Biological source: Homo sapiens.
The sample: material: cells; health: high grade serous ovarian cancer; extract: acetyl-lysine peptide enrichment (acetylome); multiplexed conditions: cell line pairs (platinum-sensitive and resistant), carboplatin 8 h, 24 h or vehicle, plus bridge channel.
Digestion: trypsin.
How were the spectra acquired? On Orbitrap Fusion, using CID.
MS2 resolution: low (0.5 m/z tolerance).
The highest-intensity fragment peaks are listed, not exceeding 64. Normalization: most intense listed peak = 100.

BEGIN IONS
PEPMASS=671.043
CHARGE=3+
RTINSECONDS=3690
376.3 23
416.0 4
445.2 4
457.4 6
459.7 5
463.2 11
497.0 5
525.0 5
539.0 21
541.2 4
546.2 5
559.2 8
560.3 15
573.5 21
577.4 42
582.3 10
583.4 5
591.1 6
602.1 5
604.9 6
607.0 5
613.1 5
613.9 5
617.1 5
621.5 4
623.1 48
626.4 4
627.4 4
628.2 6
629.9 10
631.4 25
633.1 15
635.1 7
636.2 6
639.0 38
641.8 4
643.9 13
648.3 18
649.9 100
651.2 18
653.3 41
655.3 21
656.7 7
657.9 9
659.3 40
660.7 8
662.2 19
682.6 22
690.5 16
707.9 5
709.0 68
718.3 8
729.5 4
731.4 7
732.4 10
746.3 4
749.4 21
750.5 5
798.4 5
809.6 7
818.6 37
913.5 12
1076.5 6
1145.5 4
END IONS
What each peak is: 376.3 = y1; 463.2 = y2; 539.0 = b7++; 560.3 = y3-NH3; 573.5 = b8-H2O++; 577.4 = y3; 582.3 = b8++; 623.1 = b9-H2O++; 648.3 = y4; 682.6 = b10++; 709.0 = b11-H2O++; 718.3 = b11++; 731.4 = y5-H2O; 732.4 = y5-NH3; 749.4 = y5; 750.5 = y5 isotope; 798.4 = b5; 818.6 = b13++; 913.5 = b6; 1076.5 = b7; 1145.5 = b8-H2O
Peptide candidates:
  [TMT6plex]-IVADK[Acetyl]DYSVTANSK[TMT6plex] (99%)
Modified residues: a TMT 6/10/11-plex tag on the N-terminus, acetylation on K5 and a TMT 6/10/11-plex tag on K14
Molecular formula: C83[13C]8H149N19[15N]2O29
Theoretical neutral mass: 2010.1039 Da
Matched intensity: 44%
Bonds covered: 9 of 13
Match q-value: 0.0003
Source protein: L-lactate dehydrogenase B chain (LDHB, P07195)
Residues: 78-91
Organism: Homo sapiens
Neutral mass: 2010.107 Da
Residues whose order the peaks leave open: I1-K5